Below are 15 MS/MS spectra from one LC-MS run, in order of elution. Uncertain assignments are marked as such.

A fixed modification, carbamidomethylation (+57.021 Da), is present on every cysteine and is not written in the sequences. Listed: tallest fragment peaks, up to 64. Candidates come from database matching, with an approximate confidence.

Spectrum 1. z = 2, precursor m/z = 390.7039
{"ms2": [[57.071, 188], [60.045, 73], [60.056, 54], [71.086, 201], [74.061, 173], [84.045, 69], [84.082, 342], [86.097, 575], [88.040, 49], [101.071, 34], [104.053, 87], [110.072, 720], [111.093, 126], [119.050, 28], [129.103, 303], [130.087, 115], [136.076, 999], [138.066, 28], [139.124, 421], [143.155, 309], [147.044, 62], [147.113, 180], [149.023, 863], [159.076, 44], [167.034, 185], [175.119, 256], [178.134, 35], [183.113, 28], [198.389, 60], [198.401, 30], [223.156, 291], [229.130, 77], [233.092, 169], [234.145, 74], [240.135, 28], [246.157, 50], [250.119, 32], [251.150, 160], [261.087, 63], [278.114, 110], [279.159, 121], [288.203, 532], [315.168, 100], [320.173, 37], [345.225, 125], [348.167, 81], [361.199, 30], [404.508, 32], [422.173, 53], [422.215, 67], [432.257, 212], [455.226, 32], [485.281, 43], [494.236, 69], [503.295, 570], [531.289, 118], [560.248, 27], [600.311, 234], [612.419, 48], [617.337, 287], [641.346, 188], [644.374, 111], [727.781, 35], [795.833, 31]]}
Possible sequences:
- YNASVAR (prob. 0.99)
Mods: none; Elemental formula: C33H53N11O11; Cleavages seen: 6 of 6
Labelled peaks: 136.076: imm(Y), 503.295: y5+, 617.337: y6+, 175.119: y1+, 600.311: y6-NH3+, 432.257: y4+, 345.225: y3+, 278.114: b2+, 229.130: y2-NH3+, 60.045: imm(S), 261.087: b2-NH3+, 246.157: y2+, 485.281: y5-H2O+, 250.119: a2+

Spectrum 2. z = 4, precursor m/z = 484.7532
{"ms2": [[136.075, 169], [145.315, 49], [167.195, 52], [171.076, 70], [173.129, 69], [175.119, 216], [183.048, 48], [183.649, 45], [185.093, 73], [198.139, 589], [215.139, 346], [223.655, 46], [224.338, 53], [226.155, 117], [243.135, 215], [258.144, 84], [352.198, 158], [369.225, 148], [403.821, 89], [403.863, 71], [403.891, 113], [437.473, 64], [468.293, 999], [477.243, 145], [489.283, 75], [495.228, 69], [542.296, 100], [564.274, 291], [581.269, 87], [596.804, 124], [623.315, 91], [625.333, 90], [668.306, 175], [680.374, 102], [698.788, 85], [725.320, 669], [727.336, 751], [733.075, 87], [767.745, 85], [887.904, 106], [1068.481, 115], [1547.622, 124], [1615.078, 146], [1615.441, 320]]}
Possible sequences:
- KPTSQTTSGPDRPDVPPR (prob. 0.90)
Mods: none; Elemental formula: C81H134N26O29; Cleavages seen: 7 of 17
Labelled peaks: 468.293: y4+, 175.119: y1+, 352.198: y3-NH3+, 369.225: y3+, 596.804: y11++, 226.155: b2+, 680.374: y6+, 542.296: b5+, 625.333: b6-H2O+, 581.269: internal-PDRPD

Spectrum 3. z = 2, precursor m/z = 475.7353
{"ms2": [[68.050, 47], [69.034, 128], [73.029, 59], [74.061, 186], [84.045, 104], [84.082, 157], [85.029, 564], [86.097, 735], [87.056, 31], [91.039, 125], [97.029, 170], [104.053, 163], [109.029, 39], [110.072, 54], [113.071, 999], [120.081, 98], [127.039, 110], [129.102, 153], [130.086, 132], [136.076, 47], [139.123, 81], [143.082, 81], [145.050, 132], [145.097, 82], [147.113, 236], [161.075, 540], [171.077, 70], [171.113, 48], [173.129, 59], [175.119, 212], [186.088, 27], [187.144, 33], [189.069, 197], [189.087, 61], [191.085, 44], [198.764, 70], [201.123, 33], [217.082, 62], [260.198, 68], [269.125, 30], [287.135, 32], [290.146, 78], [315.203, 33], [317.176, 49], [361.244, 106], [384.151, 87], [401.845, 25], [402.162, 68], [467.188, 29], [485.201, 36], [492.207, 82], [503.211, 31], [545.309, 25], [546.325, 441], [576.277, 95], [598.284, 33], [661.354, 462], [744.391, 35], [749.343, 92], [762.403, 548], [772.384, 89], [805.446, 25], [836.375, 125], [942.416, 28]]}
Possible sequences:
- GMTDGQTIK (prob. 0.99)
Mods: none; Elemental formula: C38H67N11O15S; Cleavages seen: 6 of 8
Labelled peaks: 86.097: imm(L/I), 762.403: y7+, 161.075: a2+, 661.354: y6+, 546.325: y5+, 147.113: y1+, 189.069: b2+, 74.061: imm(T), 104.053: imm(M), 84.082: imm(K-NH3), 129.102: y1-H2O+, 130.086: y1-NH3+, 361.244: y3+, 84.045: imm(Q-NH3), 402.162: internal-TDGQ, 260.198: y2+, 217.082: internal-TD, 189.087: internal-TD-CO, 744.391: y7-H2O+, 287.135: internal-GQT, 269.125: internal-GQT-H2O, 186.088: internal-GQ

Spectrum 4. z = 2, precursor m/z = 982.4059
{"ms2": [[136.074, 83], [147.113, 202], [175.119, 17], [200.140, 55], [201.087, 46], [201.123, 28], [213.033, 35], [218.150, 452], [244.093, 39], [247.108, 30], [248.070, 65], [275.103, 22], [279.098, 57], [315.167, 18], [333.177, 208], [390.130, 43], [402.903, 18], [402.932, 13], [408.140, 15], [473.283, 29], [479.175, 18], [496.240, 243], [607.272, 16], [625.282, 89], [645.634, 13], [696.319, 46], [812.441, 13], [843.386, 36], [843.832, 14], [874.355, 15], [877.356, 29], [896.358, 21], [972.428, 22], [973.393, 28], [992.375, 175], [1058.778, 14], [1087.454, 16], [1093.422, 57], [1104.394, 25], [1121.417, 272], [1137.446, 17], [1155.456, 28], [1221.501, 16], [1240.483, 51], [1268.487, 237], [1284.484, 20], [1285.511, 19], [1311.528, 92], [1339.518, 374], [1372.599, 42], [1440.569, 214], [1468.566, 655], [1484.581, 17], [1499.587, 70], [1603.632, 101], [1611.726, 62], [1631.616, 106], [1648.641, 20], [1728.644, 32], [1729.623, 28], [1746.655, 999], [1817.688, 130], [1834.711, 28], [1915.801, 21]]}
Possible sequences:
- SCSQEERDEFAEYDAK (prob. 0.99)
Mods: only the fixed ones; Elemental formula: C80H118N22O34S; Cleavages seen: 11 of 15
Labelled peaks: 1746.655: b14+, 1468.566: b12+, 218.150: y2+, 1339.518: b11+, 1121.417: b9+, 496.240: y4+, 1268.487: b10+, 1440.569: a12+, 333.177: y3+, 147.113: y1+, 992.375: b8+, 1817.688: b15+, 1631.616: b13+, 1603.632: a13+, 1311.528: a11+, 625.282: y5+, 136.074: imm(Y), 248.070: b2+, 1093.422: a9+, 279.098: internal-YD, 200.140: y2-H2O+, 1240.483: a10+, 201.087: internal-AE, 696.319: y6+, 390.130: internal-EYD-H2O, 1372.599: y11+, 843.386: y7+, 1728.644: b14-H2O+, 877.356: b7+, 201.123: y2-NH3+, 973.393: prec-H2O++, 1729.623: b14-NH3+, 1104.394: b9-NH3+, 972.428: y8+, 479.175: internal-AEYD, 315.167: y3-H2O+, 1087.454: y9+, 607.272: y5-H2O+, 408.140: internal-EYD

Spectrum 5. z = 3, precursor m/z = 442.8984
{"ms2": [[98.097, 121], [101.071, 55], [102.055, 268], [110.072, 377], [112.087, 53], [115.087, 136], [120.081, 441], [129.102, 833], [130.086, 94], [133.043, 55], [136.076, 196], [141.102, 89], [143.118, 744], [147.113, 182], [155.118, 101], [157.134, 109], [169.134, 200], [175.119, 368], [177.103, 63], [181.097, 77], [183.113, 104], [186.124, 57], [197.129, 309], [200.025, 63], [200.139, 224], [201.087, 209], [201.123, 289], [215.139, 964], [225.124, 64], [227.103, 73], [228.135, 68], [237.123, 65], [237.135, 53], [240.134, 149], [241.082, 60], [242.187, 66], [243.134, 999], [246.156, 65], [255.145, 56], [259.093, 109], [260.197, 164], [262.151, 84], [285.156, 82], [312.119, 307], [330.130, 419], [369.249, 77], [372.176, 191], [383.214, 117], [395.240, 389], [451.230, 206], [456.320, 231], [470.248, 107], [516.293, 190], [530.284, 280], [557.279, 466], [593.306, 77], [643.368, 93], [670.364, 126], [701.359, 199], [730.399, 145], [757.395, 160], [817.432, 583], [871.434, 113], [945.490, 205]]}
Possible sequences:
- NIDINSLSASHR (prob. 0.90)
Mods: none; Elemental formula: C54H91N19O20; Cleavages seen: 7 of 11
Labelled peaks: 557.279: y5+, 110.072: imm(H), 175.119: y1+, 200.139: a2+, 757.395: y7+, 670.364: y6+, 871.434: y8+, 470.248: y4+, 228.135: b2+, 112.087: imm(R-NH3)

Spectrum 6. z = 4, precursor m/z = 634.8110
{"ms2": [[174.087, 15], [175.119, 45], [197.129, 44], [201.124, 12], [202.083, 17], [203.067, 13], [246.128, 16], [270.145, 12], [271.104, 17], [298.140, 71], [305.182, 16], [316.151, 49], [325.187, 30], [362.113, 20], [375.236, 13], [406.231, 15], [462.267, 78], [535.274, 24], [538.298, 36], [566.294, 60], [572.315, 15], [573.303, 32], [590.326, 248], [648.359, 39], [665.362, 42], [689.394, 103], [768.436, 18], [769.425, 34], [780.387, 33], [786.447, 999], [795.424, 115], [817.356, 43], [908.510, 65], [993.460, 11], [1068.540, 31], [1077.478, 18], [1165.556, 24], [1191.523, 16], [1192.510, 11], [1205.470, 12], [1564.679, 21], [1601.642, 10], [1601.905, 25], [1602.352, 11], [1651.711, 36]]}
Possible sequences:
- DSLLHVDCHNTTGNSVPVQSSIR (prob. 0.99)
Mods: only the fixed ones; Elemental formula: C104H170N34O38S; Cleavages seen: 16 of 22
Labelled peaks: 786.447: y7+, 590.326: y5+, 689.394: y6+, 462.267: y4+, 298.140: b3-H2O+, 566.294: b5+, 316.151: b3+, 175.119: y1+, 197.129: internal-VP, 817.356: b15-H2O++, 665.362: b6+, 538.298: a5+, 1651.711: b15+, 769.425: y7-NH3+, 780.387: b7+, 573.303: y5-NH3+, 325.187: internal-PVQ, 1564.679: b14+, 768.436: y7-H2O+, 1077.478: b9+, 202.083: internal-NS, 1191.523: b10+, 572.315: y11++, 174.087: internal-NS-CO, 203.067: b2+, 375.236: y3+, 201.124: internal-SL

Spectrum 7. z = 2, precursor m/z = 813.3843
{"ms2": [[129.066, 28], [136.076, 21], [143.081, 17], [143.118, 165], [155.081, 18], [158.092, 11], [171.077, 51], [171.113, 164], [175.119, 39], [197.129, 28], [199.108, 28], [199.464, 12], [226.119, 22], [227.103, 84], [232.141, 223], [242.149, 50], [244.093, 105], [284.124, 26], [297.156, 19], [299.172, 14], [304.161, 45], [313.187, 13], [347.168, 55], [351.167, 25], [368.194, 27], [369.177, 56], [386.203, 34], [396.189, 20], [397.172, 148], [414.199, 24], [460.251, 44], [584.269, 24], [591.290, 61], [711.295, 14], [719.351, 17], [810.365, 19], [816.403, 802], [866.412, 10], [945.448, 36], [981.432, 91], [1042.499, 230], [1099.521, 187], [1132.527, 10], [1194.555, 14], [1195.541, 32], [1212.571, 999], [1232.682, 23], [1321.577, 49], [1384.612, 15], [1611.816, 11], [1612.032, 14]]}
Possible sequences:
- GLAGDP[Oxidation]GPEPQMLDGR (prob. 0.99)
Mods: oxidation on P6; Elemental formula: C67H108N20O25S; Cleavages seen: 14 of 15
Labelled peaks: 1212.571: y11+, 816.403: y7+, 1042.499: y9+, 232.141: y2+, 1099.521: y10+, 143.118: a2+, 171.113: b2+, 397.172: internal-P[Oxidation]GPE, 244.093: internal-AGD, 227.103: internal-PE, 591.290: y5+, 347.168: y3+, 171.077: internal-P[Oxidation]G, 242.149: b3+, 460.251: y4+, 175.119: y1+, 945.448: y8+, 386.203: a5+, 1195.541: y11-NH3+, 129.066: internal-AG, 199.108: internal-PE-CO, 284.124: internal-GPE, 584.269: b7+, 414.199: b5+, 226.119: internal-PQ, 396.189: b5-H2O+, 810.365: b9+, 155.081: internal-GP, 719.351: y6+, 143.081: internal-P[Oxidation]G-CO, 1384.612: y13+, 1194.555: y11-H2O+, 299.172: b4+, 158.092: y1-NH3+

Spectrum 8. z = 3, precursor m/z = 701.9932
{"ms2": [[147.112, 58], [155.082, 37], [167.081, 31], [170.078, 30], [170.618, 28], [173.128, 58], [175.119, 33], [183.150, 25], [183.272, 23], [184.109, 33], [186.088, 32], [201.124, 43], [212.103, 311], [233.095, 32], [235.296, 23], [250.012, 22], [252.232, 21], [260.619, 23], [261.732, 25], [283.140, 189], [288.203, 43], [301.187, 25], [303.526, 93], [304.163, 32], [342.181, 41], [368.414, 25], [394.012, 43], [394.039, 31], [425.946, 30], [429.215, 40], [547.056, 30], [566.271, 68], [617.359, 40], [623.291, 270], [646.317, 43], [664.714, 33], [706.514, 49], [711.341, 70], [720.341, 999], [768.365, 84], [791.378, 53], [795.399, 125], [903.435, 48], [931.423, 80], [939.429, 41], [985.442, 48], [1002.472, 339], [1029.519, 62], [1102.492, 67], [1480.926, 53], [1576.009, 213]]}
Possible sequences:
- GNPPFSGGPAGYPNAPGGGYNR (prob. 0.90)
Mods: none; Elemental formula: C93H130N28O29; Cleavages seen: 7 of 21
Labelled peaks: 720.341: y7+, 1002.472: y10+, 212.103: internal-NP, 623.291: y6+, 283.140: internal-PNA, 566.271: y5+, 1102.492: b12+, 791.378: y8+, 985.442: y10-NH3+, 342.181: internal-PPF, 939.429: b11+, 429.215: internal-PPFS, 155.082: internal-GP, 175.119: y1+, 184.109: internal-NP-CO, 186.088: internal-NA

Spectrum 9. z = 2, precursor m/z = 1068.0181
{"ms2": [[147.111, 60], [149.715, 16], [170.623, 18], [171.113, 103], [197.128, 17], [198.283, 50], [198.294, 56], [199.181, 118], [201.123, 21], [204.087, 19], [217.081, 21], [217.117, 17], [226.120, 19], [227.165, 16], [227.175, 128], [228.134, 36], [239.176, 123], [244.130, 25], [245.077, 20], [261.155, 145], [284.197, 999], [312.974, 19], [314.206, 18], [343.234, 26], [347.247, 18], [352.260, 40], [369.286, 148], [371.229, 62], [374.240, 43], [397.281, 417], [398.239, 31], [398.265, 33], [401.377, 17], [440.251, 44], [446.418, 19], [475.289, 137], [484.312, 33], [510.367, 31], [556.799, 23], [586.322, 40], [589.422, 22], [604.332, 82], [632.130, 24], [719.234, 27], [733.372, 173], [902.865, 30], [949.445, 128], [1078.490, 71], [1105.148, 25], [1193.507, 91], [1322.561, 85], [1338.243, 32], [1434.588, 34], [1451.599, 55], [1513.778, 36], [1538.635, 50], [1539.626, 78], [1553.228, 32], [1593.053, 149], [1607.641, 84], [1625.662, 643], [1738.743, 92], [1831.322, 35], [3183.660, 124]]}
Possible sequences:
- GIILISSEEDETDEETLNK (prob. 0.99)
Mods: none; Elemental formula: C89H147N21O39; Cleavages seen: 16 of 18
Labelled peaks: 284.197: b3+, 1625.662: y14+, 397.281: b4+, 733.372: y6+, 369.286: a4+, 261.155: y2+, 475.289: y4+, 227.175: internal-II, 949.445: y8+, 199.181: internal-II-CO, 171.113: b2+, 1738.743: y15+, 1193.507: y10+, 1322.561: y11+, 1607.641: y14-H2O+, 604.332: y5+, 1539.626: y13+ iso1, 1078.490: y9+, 147.111: y1+, 1451.599: y12+, 1538.635: y13+, 374.240: y3+, 586.322: y5-H2O+, 228.134: internal-LN, 1434.588: y12-NH3+, 510.367: b5+, 244.130: y2-NH3+, 217.081: internal-SE, 201.123: internal-IS, 245.077: internal-ED, 314.206: internal-LIS

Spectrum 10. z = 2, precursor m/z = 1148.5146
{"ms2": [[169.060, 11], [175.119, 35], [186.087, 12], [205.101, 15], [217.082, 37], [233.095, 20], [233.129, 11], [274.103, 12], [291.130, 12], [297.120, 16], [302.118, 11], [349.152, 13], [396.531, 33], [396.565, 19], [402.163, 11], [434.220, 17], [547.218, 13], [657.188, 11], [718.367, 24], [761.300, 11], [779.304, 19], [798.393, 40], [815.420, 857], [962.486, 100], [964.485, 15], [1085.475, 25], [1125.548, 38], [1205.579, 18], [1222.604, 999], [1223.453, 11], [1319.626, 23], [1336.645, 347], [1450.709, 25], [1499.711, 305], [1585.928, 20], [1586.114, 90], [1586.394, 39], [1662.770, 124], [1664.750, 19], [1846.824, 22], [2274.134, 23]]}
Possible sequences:
- TMSEGQYYNPYFPGGGIGMAR (prob. 0.99)
Mods: none; Elemental formula: C102H146N26O31S2; Cleavages seen: 11 of 20
Labelled peaks: 1222.604: y12+, 815.420: y9+, 1336.645: y13+, 1499.711: y14+, 1662.770: y15+, 962.486: y10+, 798.393: y9-NH3+, 1125.548: y11+, 217.082: internal-SE, 175.119: y1+, 718.367: y8+, 1319.626: y13-NH3+, 233.095: b2+, 779.304: b7-H2O+, 1205.579: y12-NH3+, 434.220: y4+, 205.101: a2+, 349.152: internal-GQY, 274.103: internal-SEG, 186.087: internal-GQ, 402.163: internal-SEGQ, 302.118: b3-H2O+

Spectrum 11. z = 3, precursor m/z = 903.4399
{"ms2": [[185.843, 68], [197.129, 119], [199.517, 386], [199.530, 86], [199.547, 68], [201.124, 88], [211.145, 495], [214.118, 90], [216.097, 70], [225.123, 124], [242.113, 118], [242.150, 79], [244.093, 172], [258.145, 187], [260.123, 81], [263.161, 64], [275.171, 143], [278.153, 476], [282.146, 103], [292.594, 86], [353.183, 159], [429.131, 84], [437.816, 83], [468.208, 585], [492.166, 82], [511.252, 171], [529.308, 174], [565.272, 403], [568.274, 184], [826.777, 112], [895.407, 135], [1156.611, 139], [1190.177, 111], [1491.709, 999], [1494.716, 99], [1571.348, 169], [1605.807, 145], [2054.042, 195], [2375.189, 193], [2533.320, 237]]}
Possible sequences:
- [Gln->pyro-Glu]-QLQDLFDNDKNTHGLFHAELNQK (prob. 0.60)
Labelled peaks: 468.208: b4+, 258.145: y2-NH3+, 353.183: b3+, 275.171: y2+, 1156.611: y10+, 225.123: b2+, 197.129: a2+

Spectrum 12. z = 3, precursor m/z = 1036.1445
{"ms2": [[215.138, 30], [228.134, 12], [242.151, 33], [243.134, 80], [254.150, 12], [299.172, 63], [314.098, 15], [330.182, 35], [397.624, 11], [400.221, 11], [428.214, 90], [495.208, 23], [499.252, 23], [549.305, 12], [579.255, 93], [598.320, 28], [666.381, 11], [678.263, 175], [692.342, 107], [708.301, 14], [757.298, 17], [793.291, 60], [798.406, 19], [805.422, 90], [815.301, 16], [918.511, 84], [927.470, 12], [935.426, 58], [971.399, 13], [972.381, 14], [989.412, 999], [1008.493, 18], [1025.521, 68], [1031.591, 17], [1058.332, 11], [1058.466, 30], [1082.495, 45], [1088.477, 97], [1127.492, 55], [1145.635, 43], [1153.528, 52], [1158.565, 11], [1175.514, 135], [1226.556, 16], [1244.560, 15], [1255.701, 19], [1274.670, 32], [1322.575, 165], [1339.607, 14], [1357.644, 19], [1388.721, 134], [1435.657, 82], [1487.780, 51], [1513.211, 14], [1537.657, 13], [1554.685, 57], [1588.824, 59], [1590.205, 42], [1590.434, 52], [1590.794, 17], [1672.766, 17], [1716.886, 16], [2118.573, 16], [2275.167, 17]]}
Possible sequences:
- ANLEPSSVQVSEDESVIFSVPVDCGNGDR (prob. 0.90)
Mods: only the fixed ones; Elemental formula: C129H204N36O51S; Cleavages seen: 11 of 28
Labelled peaks: 989.412: y9+, 678.263: y6+, 1322.575: y12+, 1175.514: y11+, 1088.477: y10+, 579.255: y11-H2O++, 428.214: b4+, 1435.657: y13+, 243.134: internal-LE, 1025.521: b10+, 299.172: b3+, 793.291: y7+, 1554.685: b15-H2O+, 215.138: internal-LE-CO, 598.320: internal-PSSVQV, 499.252: internal-PSSVQ, 495.208: y9++, 798.406: b8+, 1008.493: b10-NH3+, 972.381: y9-NH3+, 1339.607: b13-NH3+, 971.399: y9-H2O+, 228.134: internal-NL, 400.221: a4+

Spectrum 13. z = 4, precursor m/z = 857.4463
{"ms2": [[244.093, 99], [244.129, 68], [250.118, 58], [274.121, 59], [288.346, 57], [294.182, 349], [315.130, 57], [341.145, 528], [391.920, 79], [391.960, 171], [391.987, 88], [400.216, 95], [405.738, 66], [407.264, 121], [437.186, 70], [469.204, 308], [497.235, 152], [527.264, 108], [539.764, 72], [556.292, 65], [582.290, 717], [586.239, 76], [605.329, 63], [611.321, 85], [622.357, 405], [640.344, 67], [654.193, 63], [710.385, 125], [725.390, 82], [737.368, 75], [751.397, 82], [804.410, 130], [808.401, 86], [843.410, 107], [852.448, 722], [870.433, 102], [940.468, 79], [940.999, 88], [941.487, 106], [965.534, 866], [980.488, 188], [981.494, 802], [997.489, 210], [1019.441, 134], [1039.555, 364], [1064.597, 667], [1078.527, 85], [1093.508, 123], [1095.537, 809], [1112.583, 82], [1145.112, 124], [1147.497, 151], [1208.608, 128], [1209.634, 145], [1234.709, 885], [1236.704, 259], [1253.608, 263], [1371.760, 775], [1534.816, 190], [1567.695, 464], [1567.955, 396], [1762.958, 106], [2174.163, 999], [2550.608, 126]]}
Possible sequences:
- SAPQDQLKDGVNPPFANLYHGLVLTESQLFK (prob. 0.90)
Mods: none; Elemental formula: C156H240N40O47; Cleavages seen: 11 of 30
Labelled peaks: 2174.163: y19+, 1234.709: y11+, 965.534: y8+, 1371.760: y12+, 852.448: y7+, 582.290: internal-PQDQL, 1064.597: y9+, 341.145: internal-PQD, 622.357: y5+, 294.182: y2+, 469.204: internal-PQDQ, 1253.608: b12+, 1534.816: y13+, 710.385: internal-PQDQLK, 407.264: y3+, 527.264: internal-PPFAN, 244.093: internal-QD, 400.216: internal-KDGV, 725.390: y19+++, 751.397: y6+, 244.129: internal-KD, 640.344: internal-PPFANL, 605.329: y5-NH3+

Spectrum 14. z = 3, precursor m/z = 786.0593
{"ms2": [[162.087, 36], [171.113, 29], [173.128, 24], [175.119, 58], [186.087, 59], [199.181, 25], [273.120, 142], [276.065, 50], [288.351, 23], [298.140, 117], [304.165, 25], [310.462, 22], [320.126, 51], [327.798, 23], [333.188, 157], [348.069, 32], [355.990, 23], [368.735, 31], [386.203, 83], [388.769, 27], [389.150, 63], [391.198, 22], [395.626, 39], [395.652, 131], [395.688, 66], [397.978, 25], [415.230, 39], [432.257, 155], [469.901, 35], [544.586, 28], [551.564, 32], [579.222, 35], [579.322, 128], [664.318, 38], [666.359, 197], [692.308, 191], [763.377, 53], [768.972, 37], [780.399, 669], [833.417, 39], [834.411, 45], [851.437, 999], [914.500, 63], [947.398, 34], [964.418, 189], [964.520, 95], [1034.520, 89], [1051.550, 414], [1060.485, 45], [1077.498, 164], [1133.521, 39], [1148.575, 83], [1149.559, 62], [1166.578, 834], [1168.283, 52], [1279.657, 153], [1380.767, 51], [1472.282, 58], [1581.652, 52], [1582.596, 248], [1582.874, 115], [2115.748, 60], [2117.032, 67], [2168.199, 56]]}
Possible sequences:
- LCDFGVSGQLIDSLANSFVGTR (prob. 0.99)
Mods: only the fixed ones; Elemental formula: C102H162N28O34S; Cleavages seen: 14 of 21
Labelled peaks: 851.437: y8+, 1166.578: y11+, 780.399: y7+, 1051.550: y10+, 666.359: y6+, 692.308: b6+, 964.418: b9+, 1077.498: b10+, 333.188: y3+, 432.257: y4+, 1279.657: y12+, 273.120: internal-SGQ, 579.322: y5+, 964.520: y9+, 1034.520: y10-NH3+, 1148.575: y11-H2O+, 386.203: internal-SGQL, 389.150: b3+, 1149.559: y11-NH3+, 186.087: internal-GQ, 175.119: y1+, 763.377: y7-NH3+, 320.126: internal-DFG, 276.065: internal-CD, 834.411: y8-NH3+, 1060.485: b10-NH3+, 415.230: y4-NH3+, 947.398: b9-NH3+, 304.165: internal-FGV, 391.198: internal-FGVS

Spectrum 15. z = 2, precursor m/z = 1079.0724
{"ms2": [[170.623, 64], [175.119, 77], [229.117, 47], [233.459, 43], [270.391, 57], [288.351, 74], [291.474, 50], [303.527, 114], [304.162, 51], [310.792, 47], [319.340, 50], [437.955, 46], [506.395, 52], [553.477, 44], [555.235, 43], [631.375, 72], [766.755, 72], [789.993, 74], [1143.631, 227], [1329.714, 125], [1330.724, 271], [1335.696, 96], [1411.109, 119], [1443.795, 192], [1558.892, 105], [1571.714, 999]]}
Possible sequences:
- IVEMNQLWGQLVDLITER (prob. 0.90)
Mods: none; Elemental formula: C96H157N25O29S; Cleavages seen: 5 of 17
Labelled peaks: 1143.631: y10+, 1329.714: y11+, 175.119: y1+, 631.375: y5+, 304.162: y2+

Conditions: Species of origin: Schistosoma mansoni. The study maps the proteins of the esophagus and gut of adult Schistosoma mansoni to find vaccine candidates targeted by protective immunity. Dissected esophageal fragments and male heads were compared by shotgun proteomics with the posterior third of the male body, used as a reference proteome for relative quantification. Conditions of this sample: material: esophageal fragment; time: adult, 45 days after mouse infection. Cleavage enzyme: trypsin.